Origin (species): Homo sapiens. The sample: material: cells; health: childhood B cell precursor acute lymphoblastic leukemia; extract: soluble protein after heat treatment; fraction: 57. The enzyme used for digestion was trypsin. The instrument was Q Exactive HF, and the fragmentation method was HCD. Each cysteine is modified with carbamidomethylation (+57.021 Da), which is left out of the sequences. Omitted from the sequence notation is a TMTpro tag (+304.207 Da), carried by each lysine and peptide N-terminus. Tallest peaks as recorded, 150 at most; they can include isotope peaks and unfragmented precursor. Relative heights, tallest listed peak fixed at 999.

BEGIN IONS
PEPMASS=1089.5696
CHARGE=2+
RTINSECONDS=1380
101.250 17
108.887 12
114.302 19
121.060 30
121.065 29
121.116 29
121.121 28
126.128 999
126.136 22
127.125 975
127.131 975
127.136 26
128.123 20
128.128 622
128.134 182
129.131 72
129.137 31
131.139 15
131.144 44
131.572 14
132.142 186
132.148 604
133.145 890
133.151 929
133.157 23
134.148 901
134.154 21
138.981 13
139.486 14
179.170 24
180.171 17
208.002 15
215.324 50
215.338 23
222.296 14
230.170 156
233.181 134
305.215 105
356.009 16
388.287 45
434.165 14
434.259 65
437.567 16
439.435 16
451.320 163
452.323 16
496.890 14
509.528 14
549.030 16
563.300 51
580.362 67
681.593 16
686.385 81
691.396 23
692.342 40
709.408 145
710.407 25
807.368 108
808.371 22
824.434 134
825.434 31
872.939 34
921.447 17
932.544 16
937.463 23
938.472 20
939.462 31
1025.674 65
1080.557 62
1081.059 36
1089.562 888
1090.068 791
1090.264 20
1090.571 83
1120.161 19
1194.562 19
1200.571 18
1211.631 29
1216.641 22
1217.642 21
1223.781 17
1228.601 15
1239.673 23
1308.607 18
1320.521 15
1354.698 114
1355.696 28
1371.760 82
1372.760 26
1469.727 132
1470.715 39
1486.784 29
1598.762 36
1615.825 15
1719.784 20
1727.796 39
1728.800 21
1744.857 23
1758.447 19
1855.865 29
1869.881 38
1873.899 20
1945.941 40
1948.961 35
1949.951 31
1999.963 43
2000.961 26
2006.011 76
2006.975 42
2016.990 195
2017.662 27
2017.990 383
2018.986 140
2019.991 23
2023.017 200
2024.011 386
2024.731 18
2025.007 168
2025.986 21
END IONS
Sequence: EEEDKDDEEK (almost certain, 99%)
Molecular formula: C73[13C]21H151N15[15N]6O36 | Theoretical neutral mass: 2177.1157 Da | Precursor mass error: +4.1 ppm | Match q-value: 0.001 | Observed mass: 2177.125 Da
Peak assignments:
126.128,tag reporter
126.136,tag reporter
127.125,tag reporter
127.131,tag reporter
127.136,tag reporter
128.123,tag reporter
128.128,tag reporter
128.134,tag reporter
129.131,tag reporter
129.137,tag reporter
131.139,tag reporter
131.144,tag reporter
132.142,tag reporter
132.148,tag reporter
133.145,tag reporter
133.151,tag reporter
133.157,tag reporter
134.148,tag reporter
134.154,tag reporter
305.215,tag ion
434.259,b1
451.320,y1
452.323,y1 iso1
563.300,b2
580.362,y2
686.385,y6^2
691.396,y3-H2O
692.342,b3
709.408,y3
710.407,y3 iso1
807.368,b4
808.371,b4 iso1
824.434,y4
825.434,y4 iso1
872.939,y9^2
921.447,y5-H2O
939.462,y5
1080.557,precursor-H2O^2
1081.059,precursor-H2O^2 iso1
1089.562,precursor^2
1090.068,precursor^2 iso1
1090.571,precursor^2 iso2
1239.673,b5
1354.698,b6
1355.696,b6 iso1
1371.760,y6
1372.760,y6 iso1
1469.727,b7
1486.784,y7
1598.762,b8
1615.825,y8
1727.796,b9
1728.800,b9 iso1
1744.857,y9